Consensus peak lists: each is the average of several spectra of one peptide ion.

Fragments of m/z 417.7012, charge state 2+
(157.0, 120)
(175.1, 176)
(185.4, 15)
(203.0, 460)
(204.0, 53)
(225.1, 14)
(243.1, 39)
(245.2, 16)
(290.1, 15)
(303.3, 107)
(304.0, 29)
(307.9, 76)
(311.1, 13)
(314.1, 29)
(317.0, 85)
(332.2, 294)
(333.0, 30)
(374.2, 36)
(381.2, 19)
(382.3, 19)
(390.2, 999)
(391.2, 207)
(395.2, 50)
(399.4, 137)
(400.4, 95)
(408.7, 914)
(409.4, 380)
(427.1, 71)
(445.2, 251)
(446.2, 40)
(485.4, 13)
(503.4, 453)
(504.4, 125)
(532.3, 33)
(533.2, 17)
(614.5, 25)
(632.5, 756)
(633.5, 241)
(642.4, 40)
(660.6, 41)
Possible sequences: {"SDELSQR": "very strong, 99%"}
Calculated mass: 833.3879 Da
Matched intensity: 81%
Bond coverage: 6 of 6
Peak annotations: 175.1: y1 or a2, 203.0: b2, 303.3: y2, 314.1: b3-H2O, 317.0: y5²⁺, 332.2: b3, 374.2: y6²⁺, 390.2: y3, 391.2: y3 isotope, 408.7: precursor-H2O²⁺, 445.2: b4, 446.2: b4 isotope, 503.4: y4, 504.4: y4 isotope, 532.3: b5, 614.5: y5-H2O, 632.5: y5, 633.5: y5 isotope, 642.4: b6-H2O, 660.6: b6

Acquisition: Sample origin: Escherichia coli. Peptide fragmentation: CID. Fragments were measured at unit resolution, so match them within 0.5 m/z.